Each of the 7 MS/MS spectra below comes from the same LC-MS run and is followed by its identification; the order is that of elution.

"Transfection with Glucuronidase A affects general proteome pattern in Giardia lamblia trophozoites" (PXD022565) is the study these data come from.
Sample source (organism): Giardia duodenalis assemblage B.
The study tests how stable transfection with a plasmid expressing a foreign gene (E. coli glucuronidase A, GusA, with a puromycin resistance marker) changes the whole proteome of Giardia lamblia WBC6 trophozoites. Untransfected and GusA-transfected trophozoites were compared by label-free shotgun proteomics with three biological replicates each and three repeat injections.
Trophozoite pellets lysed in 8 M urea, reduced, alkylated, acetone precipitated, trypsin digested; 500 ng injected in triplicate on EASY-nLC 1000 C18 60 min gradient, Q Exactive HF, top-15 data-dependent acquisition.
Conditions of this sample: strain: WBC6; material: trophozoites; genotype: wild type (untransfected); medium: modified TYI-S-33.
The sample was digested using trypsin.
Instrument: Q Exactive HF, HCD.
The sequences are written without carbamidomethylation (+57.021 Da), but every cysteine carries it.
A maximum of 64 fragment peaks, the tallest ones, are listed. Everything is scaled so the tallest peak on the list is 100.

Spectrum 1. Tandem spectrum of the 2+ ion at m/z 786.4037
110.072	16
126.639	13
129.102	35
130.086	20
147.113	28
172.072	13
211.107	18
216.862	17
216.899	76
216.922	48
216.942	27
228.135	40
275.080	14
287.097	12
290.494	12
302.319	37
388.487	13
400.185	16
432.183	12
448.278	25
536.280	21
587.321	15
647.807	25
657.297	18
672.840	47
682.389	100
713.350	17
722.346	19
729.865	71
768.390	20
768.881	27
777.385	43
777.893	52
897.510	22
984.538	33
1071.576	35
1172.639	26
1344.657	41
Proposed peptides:
- INGDTSSSKPHSTIK - 99%
Backbone bonds with an ion: 9 of 14
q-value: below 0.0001
Order not shown by the fragments: G3-D4, S8-K9, P10-H11, S12-I14
Explained peaks:
110.072	16	immonium H
126.639	13	unknown
129.102	35	y1-H2O
130.086	20	y1-NH3
147.113	28	y1
172.072	13	int(NG)
211.107	18	b2-NH3
216.862	17	unknown
216.899	76	unknown
216.922	48	unknown
216.942	27	unknown
228.135	40	b2
275.080	14	unknown
287.097	12	int(NGD)
290.494	12	unknown
302.319	37	unknown
388.487	13	unknown
400.185	16	b4
432.183	12	unknown
448.278	25	y4
536.280	21	int(PHSTI)
587.321	15	unknown
647.807	25	b13-H2O++
657.297	18	unknown
672.840	47	y13++
682.389	100	y6
713.350	17	b14++
722.346	19	unknown
729.865	71	y14++
768.390	20	unknown
768.881	27	unknown
777.385	43	prec-H2O++
777.893	52	prec-NH3++
897.510	22	y8
984.538	33	y9
1071.576	35	y10
1172.639	26	y11
1344.657	41	y13

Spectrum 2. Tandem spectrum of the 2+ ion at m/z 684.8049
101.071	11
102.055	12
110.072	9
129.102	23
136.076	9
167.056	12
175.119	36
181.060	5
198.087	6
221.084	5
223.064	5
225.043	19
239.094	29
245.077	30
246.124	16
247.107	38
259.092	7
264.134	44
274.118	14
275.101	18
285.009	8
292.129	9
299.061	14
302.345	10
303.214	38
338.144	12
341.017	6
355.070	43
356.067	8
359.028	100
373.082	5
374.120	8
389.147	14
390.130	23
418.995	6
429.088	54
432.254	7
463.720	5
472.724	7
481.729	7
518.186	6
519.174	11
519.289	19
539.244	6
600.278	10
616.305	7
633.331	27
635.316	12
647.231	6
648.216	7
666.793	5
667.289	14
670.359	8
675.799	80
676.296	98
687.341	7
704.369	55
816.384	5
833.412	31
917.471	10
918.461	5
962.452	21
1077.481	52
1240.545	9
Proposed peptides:
- QYDEEANSEKR - 99%
Backbone bonds with an ion: 10 of 10
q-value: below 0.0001
Order not shown by the fragments: none
Explained peaks:
101.071	11	a1
102.055	12	immonium E
110.072	9	unknown
129.102	23	unknown
136.076	9	immonium Y
167.056	12	unknown
175.119	36	y1
181.060	5	unknown
198.087	6	unknown
221.084	5	unknown
223.064	5	unknown
225.043	19	unknown
239.094	29	unknown
245.077	30	int(DE)
246.124	16	unknown
247.107	38	unknown
259.092	7	int(EE)
264.134	44	a2
274.118	14	b2-H2O
275.101	18	b2-NH3
285.009	8	unknown
292.129	9	b2
299.061	14	unknown
302.345	10	unknown
303.214	38	y2
338.144	12	unknown
341.017	6	unknown
355.070	43	unknown
356.067	8	unknown
359.028	100	unknown
373.082	5	unknown
374.120	8	int(DEE)
389.147	14	b3-H2O
390.130	23	b3-NH3
418.995	6	unknown
429.088	54	unknown
432.254	7	y3
463.720	5	unknown
472.724	7	y8-H2O++
481.729	7	y8++
518.186	6	b4-H2O
519.174	11	b4-NH3
519.289	19	y4
539.244	6	y9++
600.278	10	unknown
616.305	7	y5-NH3
633.331	27	y5
635.316	12	unknown
647.231	6	b5-H2O
648.216	7	b5-NH3
666.793	5	unknown
667.289	14	unknown
670.359	8	unknown
675.799	80	prec-H2O++
676.296	98	prec-NH3++
687.341	7	y6-NH3
704.369	55	y6
816.384	5	y7-NH3
833.412	31	y7
917.471	10	unknown
918.461	5	unknown
962.452	21	y8
1077.481	52	y9
1240.545	9	y10

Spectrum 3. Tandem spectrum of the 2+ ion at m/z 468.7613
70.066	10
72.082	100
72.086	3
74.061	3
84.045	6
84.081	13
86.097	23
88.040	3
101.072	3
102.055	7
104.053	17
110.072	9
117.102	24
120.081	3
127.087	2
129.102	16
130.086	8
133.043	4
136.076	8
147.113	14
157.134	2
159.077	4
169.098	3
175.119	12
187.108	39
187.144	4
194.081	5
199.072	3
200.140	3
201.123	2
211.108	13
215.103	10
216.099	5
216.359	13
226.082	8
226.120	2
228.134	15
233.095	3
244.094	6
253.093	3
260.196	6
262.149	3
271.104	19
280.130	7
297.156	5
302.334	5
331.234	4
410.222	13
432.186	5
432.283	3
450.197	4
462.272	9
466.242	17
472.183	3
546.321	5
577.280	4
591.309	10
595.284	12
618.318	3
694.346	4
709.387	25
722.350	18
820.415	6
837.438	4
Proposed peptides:
- VQYNTAIK - 99%
Backbone bonds with an ion: 7 of 7
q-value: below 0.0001
Order not shown by the fragments: none
Explained peaks:
70.066	10	unknown
72.082	100	immonium V
72.086	3	unknown
74.061	3	immonium T
84.045	6	immonium Q-NH3
84.081	13	immonium K-NH3
86.097	23	immonium L/I
88.040	3	unknown
101.072	3	immonium Q
102.055	7	unknown
104.053	17	unknown
110.072	9	unknown
117.102	24	unknown
120.081	3	unknown
127.087	2	unknown
129.102	16	y1-H2O
130.086	8	y1-NH3
133.043	4	unknown
136.076	8	immonium Y
147.113	14	y1
157.134	2	unknown
159.077	4	unknown
169.098	3	unknown
175.119	12	unknown
187.108	39	unknown
187.144	4	unknown
194.081	5	unknown
199.072	3	unknown
200.140	3	a2
201.123	2	unknown
211.108	13	b2-NH3
215.103	10	unknown
216.099	5	unknown
216.359	13	unknown
226.082	8	unknown
226.120	2	unknown
228.134	15	b2
233.095	3	unknown
244.094	6	unknown
253.093	3	unknown
260.196	6	y2
262.149	3	unknown
271.104	19	unknown
280.130	7	unknown
297.156	5	unknown
302.334	5	unknown
331.234	4	y3
410.222	13	y7-H2O++
432.186	5	unknown
432.283	3	y4
450.197	4	int(YNTA)
462.272	9	unknown
466.242	17	unknown
472.183	3	unknown
546.321	5	y5
577.280	4	unknown
591.309	10	unknown
595.284	12	unknown
618.318	3	unknown
694.346	4	unknown
709.387	25	y6
722.350	18	unknown
820.415	6	y7-NH3
837.438	4	y7

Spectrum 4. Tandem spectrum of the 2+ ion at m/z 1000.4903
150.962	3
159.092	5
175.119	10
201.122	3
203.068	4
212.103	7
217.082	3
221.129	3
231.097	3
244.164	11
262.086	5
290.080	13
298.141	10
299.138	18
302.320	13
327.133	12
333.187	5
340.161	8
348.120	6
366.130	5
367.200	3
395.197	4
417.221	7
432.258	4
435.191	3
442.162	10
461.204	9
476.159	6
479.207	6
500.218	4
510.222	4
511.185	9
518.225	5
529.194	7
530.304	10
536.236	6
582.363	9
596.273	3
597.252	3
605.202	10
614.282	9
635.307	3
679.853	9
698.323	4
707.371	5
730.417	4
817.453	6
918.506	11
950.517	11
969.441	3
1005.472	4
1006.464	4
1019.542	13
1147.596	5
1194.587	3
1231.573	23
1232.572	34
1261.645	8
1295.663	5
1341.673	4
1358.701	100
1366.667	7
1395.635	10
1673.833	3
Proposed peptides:
- YYDSLPNQTTSTVLNQR - 99%
Backbone bonds with an ion: 13 of 16
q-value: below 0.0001
Order not shown by the fragments: T12-V13, N15-Q16
Explained peaks:
150.962	3	unknown
159.092	5	unknown
175.119	10	y1
201.122	3	int(SL)
203.068	4	int(DS)
212.103	7	int(PN)
217.082	3	unknown
221.129	3	unknown
231.097	3	unknown
244.164	11	unknown
262.086	5	unknown
290.080	13	unknown
298.141	10	unknown
299.138	18	a2
302.320	13	unknown
327.133	12	b2
333.187	5	unknown
340.161	8	int(PNQ)
348.120	6	int(YDS-H2O)
366.130	5	int(YDS)
367.200	3	unknown
395.197	4	unknown
417.221	7	y3
432.258	4	unknown
435.191	3	unknown
442.162	10	b3
461.204	9	unknown
476.159	6	unknown
479.207	6	unknown
500.218	4	unknown
510.222	4	unknown
511.185	9	b4-H2O
518.225	5	unknown
529.194	7	b4
530.304	10	y4
536.236	6	unknown
582.363	9	unknown
596.273	3	unknown
597.252	3	unknown
605.202	10	unknown
614.282	9	unknown
635.307	3	unknown
679.853	9	y12++
698.323	4	unknown
707.371	5	unknown
730.417	4	y6
817.453	6	y7
918.506	11	y8
950.517	11	unknown
969.441	3	unknown
1005.472	4	unknown
1006.464	4	unknown
1019.542	13	y9
1147.596	5	y10
1194.587	3	unknown
1231.573	23	unknown
1232.572	34	unknown
1261.645	8	y11
1295.663	5	unknown
1341.673	4	y12-NH3
1358.701	100	y12
1366.667	7	unknown
1395.635	10	unknown
1673.833	3	y15

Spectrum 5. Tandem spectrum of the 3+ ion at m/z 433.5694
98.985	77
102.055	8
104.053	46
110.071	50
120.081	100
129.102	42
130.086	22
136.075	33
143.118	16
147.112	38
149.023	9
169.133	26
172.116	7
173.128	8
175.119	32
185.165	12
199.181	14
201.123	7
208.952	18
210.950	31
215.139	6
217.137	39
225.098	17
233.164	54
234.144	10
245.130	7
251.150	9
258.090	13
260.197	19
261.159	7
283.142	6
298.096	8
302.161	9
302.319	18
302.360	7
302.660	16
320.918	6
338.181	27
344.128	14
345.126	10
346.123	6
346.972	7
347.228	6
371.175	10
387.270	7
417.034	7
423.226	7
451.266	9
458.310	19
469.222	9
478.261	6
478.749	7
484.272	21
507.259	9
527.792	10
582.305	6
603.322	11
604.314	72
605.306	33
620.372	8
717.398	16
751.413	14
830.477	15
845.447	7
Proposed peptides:
- MLSHLLPCLSK - 99%
Backbone bonds with an ion: 9 of 10
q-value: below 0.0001
Order not shown by the fragments: M1-L2
Explained peaks:
98.985	77	unknown
102.055	8	unknown
104.053	46	immonium M
110.071	50	immonium H
120.081	100	unknown
129.102	42	y1-H2O
130.086	22	y1-NH3
136.075	33	unknown
143.118	16	unknown
147.112	38	y1
149.023	9	unknown
169.133	26	unknown
172.116	7	unknown
173.128	8	unknown
175.119	32	unknown
185.165	12	unknown
199.181	14	unknown
201.123	7	unknown
208.952	18	unknown
210.950	31	unknown
215.139	6	unknown
217.137	39	a2
225.098	17	unknown
233.164	54	unknown
234.144	10	y2
245.130	7	b2
251.150	9	unknown
258.090	13	unknown
260.197	19	unknown
261.159	7	unknown
283.142	6	unknown
298.096	8	unknown
302.161	9	unknown
302.319	18	unknown
302.360	7	unknown
302.660	16	y5++
320.918	6	unknown
338.181	27	int(LSH)
344.128	14	unknown
345.126	10	unknown
346.123	6	unknown
346.972	7	unknown
347.228	6	y3
371.175	10	int(LPC)
387.270	7	unknown
417.034	7	unknown
423.226	7	unknown
451.266	9	int(LSHL)
458.310	19	unknown
469.222	9	b4
478.261	6	unknown
478.749	7	unknown
484.272	21	y8++
507.259	9	y4
527.792	10	y9++
582.305	6	b5
603.322	11	unknown
604.314	72	y5
605.306	33	unknown
620.372	8	unknown
717.398	16	y6
751.413	14	unknown
830.477	15	y7
845.447	7	unknown

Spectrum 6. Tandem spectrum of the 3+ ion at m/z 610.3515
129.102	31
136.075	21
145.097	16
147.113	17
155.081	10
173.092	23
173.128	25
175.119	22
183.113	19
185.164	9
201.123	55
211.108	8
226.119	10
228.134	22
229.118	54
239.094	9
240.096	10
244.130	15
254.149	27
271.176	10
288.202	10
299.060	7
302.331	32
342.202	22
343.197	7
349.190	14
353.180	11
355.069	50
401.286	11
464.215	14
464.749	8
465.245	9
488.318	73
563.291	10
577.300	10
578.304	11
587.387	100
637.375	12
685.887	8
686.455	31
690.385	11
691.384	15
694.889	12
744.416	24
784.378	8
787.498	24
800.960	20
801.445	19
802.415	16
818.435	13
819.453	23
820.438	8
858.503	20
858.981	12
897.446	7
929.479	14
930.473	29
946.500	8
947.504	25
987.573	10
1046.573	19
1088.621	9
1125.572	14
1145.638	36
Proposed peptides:
- IDIVDKGTEATVVSILR - 99%
Backbone bonds with an ion: 14 of 16
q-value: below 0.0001
Order not shown by the fragments: I1-D2, E9-A10
Explained peaks:
129.102	31	unknown
136.075	21	unknown
145.097	16	int(AT-CO)
147.113	17	unknown
155.081	10	int(AT-H2O)
173.092	23	int(AT)
173.128	25	unknown
175.119	22	y1
183.113	19	unknown
185.164	9	unknown
201.123	55	a2
211.108	8	b2-H2O
226.119	10	unknown
228.134	22	unknown
229.118	54	b2
239.094	9	unknown
240.096	10	unknown
244.130	15	int(DK)
254.149	27	unknown
271.176	10	y2-NH3
288.202	10	y2
299.060	7	unknown
302.331	32	unknown
342.202	22	b3
343.197	7	int(VDK)
349.190	14	unknown
353.180	11	unknown
355.069	50	unknown
401.286	11	y3
464.215	14	unknown
464.749	8	unknown
465.245	9	unknown
488.318	73	y4
563.291	10	b11-H2O++
577.300	10	unknown
578.304	11	unknown
587.387	100	y5
637.375	12	y12++
685.887	8	y13-H2O++
686.455	31	y6
690.385	11	unknown
691.384	15	unknown
694.889	12	y13++
744.416	24	y14++
784.378	8	unknown
787.498	24	y7
800.960	20	y15++
801.445	19	unknown
802.415	16	unknown
818.435	13	unknown
819.453	23	b16-NH3++
820.438	8	unknown
858.503	20	unknown
858.981	12	unknown
897.446	7	unknown
929.479	14	unknown
930.473	29	unknown
946.500	8	unknown
947.504	25	unknown
987.573	10	y9
1046.573	19	unknown
1088.621	9	y10
1125.572	14	b11-H2O
1145.638	36	y11

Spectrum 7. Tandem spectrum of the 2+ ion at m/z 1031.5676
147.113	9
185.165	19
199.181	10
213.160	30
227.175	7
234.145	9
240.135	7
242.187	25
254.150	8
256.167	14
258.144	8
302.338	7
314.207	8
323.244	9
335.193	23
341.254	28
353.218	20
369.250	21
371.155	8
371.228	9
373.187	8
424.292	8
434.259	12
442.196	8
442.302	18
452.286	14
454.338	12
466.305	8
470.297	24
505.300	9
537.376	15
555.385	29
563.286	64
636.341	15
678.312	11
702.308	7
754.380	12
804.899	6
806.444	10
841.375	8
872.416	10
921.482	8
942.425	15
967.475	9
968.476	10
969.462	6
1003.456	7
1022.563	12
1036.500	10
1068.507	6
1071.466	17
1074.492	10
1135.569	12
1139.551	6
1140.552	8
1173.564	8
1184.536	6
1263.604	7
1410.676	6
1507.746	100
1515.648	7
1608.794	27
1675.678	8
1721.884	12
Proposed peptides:
- LKVLTPFQVDDAVMAVTSK - 99%
Backbone bonds with an ion: 15 of 18
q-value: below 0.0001
Order not shown by the fragments: L1-K2, F7-Q8, A12-V13
Explained peaks:
147.113	9	y1
185.165	19	int(VL-CO)
199.181	10	unknown
213.160	30	int(VL)
227.175	7	unknown
234.145	9	y2
240.135	7	unknown
242.187	25	b2
254.150	8	unknown
256.167	14	unknown
258.144	8	unknown
302.338	7	unknown
314.207	8	int(VLT)
323.244	9	b3-H2O
335.193	23	y3
341.254	28	b3
353.218	20	unknown
369.250	21	unknown
371.155	8	unknown
371.228	9	unknown
373.187	8	int(PFQ)
424.292	8	unknown
434.259	12	y4
442.196	8	unknown
442.302	18	int(KVLT)
452.286	14	unknown
454.338	12	b4
466.305	8	unknown
470.297	24	unknown
505.300	9	y5
537.376	15	b5-H2O
555.385	29	b5
563.286	64	unknown
636.341	15	y6
678.312	11	unknown
702.308	7	int(PFQVDD)
754.380	12	y14++
804.899	6	y15++
806.444	10	y8
841.375	8	unknown
872.416	10	unknown
921.482	8	y9
942.425	15	unknown
967.475	9	unknown
968.476	10	unknown
969.462	6	unknown
1003.456	7	unknown
1022.563	12	prec-H2O++
1036.500	10	y10
1068.507	6	unknown
1071.466	17	unknown
1074.492	10	unknown
1135.569	12	y11
1139.551	6	unknown
1140.552	8	unknown
1173.564	8	unknown
1184.536	6	unknown
1263.604	7	unknown
1410.676	6	y13
1507.746	100	y14
1515.648	7	unknown
1608.794	27	y15
1675.678	8	unknown
1721.884	12	y16